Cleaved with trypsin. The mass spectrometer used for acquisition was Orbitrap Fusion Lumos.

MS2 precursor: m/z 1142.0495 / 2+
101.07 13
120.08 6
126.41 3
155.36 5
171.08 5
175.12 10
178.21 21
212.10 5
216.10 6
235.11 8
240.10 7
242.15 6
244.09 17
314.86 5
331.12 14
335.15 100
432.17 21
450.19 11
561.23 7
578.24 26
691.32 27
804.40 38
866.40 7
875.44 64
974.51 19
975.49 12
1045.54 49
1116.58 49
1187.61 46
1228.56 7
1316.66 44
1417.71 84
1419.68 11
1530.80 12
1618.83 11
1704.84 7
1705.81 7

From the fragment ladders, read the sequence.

For the precursor at m/z 1142.0495 in charge state 2+, the neutral mass is 2282.084 Da.

The y series goes from the C-terminus, and its starting value is water plus a proton (19.018):
y1 175.12: +156.10 = R
y2 335.15: +160.03 = C(+57.02)
y3 450.19: +115.04 = D
y4 578.24: +128.05 = Q
y5 691.32: +113.08 = L/I
y6 804.40: +113.08 = L/I
y7 875.44: +71.04 = A
y8 974.51: +99.07 = V
y9 1045.54: +71.03 = A
y10 1116.58: +71.04 = A
y11 1187.61: +71.03 = A
y12 1316.66: +129.05 = E
y13 1417.71: +101.05 = T
y14 1530.80: +113.09 = L/I
Last y ion to MH+: 752.29 = an unread stretch

b ladder from the N-terminus, baseline proton = 1.007:
b(n) 432.17: +431.16 = an unread stretch
b(n) 866.40: +434.23 = an unread stretch

From b 432.17, y 1530.80 and the neutral mass: 321.13 = an unread stretch

The steps fix <gap 431.16><gap 321.13>LTEAAAVALLQDC(+57.02)R, where a mass stands for residues that they leave open. Leu and Ile weigh the same, so both are written L.

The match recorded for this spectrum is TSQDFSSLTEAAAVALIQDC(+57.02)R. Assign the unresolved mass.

TSQD weighs 431.165, for the gap of 431.16.
FSS weighs 321.132, for the gap of 321.13.
Its calculated mass is 2282.085 Da, and the precursor gives 2282.084.

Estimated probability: 99%
Peak identities:
101.07,imm Q
120.08,imm F
171.08,b2-H2O+
175.12,y1+
216.10,SQ internal
235.11,FS internal
242.15,IQ internal
244.09,QD internal
331.12,SQD internal
335.15,y2+
432.17,b4+
450.19,y3+
561.23,b5-H2O+
578.24,y4+
691.32,y5+
804.40,y6+
866.40,b8+
875.44,y7+
974.51,y8+
1045.54,y9+
1116.58,y10+
1187.61,y11+
1316.66,y12+
1417.71,y13+
1530.80,y14+
1704.84,y16+